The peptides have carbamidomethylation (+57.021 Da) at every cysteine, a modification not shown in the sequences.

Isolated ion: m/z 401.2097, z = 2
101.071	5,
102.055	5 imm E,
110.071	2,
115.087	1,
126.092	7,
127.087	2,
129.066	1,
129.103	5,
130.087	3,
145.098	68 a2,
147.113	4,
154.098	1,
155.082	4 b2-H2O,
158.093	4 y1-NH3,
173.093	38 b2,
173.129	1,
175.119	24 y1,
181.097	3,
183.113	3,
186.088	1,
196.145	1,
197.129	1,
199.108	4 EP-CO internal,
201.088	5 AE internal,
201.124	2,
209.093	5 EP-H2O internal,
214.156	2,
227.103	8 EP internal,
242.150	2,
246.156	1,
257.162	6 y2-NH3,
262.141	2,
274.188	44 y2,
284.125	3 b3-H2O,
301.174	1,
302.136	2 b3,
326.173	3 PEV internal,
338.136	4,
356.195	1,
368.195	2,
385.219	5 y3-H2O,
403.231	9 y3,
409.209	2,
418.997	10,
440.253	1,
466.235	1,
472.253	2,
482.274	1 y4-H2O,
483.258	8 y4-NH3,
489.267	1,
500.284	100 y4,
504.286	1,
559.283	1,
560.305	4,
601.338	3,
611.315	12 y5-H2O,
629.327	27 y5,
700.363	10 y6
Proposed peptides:
  TAEPEVR (confident, 99%)
Modifications: none
Monoisotopic mass: 800.4028 Da
Precursor error: +2.5 ppm
Matched intensity: 82%
Backbone bonds with an ion: 6 of 6

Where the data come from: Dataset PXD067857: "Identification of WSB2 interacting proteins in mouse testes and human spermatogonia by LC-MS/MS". The study's record names Homo sapiens and Mus musculus. Proteins were cut into peptides with trypsin. Run on Orbitrap Fusion Lumos. The peak lists were processed by MaxQuant, which moves fragments of known charge to their 1+ m/z.